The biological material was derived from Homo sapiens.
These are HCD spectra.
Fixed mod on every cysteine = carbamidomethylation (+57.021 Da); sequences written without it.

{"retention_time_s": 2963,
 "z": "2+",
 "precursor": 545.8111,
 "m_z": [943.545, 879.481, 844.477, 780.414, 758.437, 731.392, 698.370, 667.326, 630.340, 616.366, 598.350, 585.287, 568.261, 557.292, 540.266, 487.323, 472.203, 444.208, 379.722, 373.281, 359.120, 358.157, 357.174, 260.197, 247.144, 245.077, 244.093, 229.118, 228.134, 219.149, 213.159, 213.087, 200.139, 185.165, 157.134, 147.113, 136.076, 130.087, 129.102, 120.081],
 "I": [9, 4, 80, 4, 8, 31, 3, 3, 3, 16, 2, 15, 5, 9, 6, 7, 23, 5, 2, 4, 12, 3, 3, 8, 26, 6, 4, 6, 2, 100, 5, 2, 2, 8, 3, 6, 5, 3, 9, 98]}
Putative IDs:
* FVIDENILK | 0.99
Precursor error: +0.6 ppm
Matched intensity: 85%
Backbone bonds with an ion: 8 of 8
Measured neutral mass: 1089.608 Da
Order taken from the database: none
Labelled peaks:
| m/z | ion |
|---|---|
| 120.081 | F immonium |
| 129.102 | y1-H2O |
| 130.087 | y1-NH3 |
| 147.113 | y1 |
| 185.165 | int VI-CO |
| 200.139 | int NI-CO |
| 213.159 | int VI |
| 219.149 | a2 |
| 228.134 | int NI |
| 229.118 | int ID |
| 244.093 | int EN |
| 245.077 | int DE |
| 247.144 | b2 |
| 260.197 | y2 |
| 357.174 | int ENI |
| 359.120 | int DEN |
| 373.281 | y3 |
| 472.203 | int IDEN |
| 487.323 | y4 |
| 598.350 | y5-H2O |
| 616.366 | y5 |
| 731.392 | y6 |
| 844.477 | y7 |
| 943.545 | y8 |